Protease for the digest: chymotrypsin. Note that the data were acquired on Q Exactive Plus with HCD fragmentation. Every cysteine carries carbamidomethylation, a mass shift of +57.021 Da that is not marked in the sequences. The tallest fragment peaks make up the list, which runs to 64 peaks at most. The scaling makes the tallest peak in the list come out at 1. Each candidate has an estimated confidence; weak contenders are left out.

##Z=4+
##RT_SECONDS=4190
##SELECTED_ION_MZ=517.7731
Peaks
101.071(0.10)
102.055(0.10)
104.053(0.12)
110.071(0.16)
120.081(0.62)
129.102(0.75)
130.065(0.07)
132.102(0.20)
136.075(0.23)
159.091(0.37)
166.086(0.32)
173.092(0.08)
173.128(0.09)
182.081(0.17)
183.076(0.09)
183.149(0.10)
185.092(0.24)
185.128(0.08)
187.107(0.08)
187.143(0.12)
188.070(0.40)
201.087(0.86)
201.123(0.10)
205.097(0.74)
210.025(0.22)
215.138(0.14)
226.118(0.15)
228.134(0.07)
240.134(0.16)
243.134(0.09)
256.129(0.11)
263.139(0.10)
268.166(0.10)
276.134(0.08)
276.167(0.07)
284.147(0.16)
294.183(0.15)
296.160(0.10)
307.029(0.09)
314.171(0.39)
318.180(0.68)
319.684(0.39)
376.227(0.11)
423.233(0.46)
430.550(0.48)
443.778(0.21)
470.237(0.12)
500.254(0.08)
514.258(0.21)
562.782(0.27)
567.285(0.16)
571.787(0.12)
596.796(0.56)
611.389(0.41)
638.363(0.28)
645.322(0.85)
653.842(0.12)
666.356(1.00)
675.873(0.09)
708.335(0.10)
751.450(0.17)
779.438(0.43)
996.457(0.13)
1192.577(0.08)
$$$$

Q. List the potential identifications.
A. SPREPVLPPQKMGPMEKF 0.99

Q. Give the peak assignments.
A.
101.071 immonium Q
102.055 immonium E
104.053 immonium M
120.081 immonium F
166.086 y(1)
185.092 b(2)
284.147 b(5)++
294.183 y(2)
430.550 y(11)+++
470.237 b(4)
567.285 b(5)
596.796 y(10)++
638.363 a(6)
645.322 y(11)++
666.356 b(6)
708.335 y(6)
779.438 b(7)
1192.577 y(10)

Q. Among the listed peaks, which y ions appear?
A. y1, y2, y6, y10 and y11.

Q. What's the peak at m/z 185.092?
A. At m/z 185.092 the ion is b(2), which denotes the first 2 residues (SP), charge 1+.

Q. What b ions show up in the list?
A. b2, b4, b5, b6 and b7.

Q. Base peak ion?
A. Peak m/z 666.356 -> b(6): the first 6 residues (SPREPV), charge 1+.